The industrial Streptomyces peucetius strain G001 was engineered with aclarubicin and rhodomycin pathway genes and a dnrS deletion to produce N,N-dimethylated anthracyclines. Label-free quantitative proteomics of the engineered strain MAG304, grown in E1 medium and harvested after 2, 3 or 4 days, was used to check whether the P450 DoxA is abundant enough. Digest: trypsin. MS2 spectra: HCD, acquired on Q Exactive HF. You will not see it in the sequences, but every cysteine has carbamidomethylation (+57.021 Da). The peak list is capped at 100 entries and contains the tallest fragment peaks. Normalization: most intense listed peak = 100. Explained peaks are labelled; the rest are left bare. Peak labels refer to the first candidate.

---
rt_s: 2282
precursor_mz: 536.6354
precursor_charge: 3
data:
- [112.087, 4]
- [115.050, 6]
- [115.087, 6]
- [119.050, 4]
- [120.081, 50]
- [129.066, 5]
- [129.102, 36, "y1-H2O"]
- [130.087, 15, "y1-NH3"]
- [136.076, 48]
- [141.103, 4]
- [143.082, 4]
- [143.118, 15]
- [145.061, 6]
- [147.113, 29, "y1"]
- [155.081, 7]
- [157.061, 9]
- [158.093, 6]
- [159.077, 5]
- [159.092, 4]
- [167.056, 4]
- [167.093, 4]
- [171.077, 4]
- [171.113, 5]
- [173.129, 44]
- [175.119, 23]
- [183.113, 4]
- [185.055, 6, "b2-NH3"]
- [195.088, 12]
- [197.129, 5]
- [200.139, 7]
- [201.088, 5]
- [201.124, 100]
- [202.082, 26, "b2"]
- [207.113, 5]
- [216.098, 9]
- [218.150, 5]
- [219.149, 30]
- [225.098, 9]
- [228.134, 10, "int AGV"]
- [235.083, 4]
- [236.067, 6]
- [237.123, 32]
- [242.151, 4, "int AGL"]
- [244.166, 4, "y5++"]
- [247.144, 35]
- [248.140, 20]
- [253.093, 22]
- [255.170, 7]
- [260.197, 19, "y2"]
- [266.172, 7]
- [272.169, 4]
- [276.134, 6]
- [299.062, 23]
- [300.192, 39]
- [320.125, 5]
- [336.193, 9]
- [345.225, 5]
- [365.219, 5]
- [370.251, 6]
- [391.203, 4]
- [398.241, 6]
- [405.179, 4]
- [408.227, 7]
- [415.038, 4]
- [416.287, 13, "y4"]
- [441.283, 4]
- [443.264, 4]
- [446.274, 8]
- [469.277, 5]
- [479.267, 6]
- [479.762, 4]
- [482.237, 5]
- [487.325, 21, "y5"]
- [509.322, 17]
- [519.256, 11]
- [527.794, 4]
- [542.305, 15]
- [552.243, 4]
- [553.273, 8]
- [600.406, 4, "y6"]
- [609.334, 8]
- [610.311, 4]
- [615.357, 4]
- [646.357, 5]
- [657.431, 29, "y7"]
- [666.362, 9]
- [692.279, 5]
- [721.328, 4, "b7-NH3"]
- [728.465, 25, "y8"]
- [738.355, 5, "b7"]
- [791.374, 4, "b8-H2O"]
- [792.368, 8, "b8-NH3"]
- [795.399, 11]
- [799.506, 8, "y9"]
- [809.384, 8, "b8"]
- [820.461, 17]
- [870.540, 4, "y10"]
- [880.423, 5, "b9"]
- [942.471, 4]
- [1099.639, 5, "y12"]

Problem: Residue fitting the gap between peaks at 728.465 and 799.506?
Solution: The step is 71.041; alanine (A) has residue mass 71.037 and matches it.

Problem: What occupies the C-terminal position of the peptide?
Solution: Lysine, symbol K.

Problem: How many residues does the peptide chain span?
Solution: Residues: 17.

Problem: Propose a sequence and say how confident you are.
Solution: SNIGHTQAAAGLAGVIK
Confidence: near certain, 99%

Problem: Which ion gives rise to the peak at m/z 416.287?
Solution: For m/z 416.287, the assignment is y4: the last 4 residues (GVIK), charge 1+.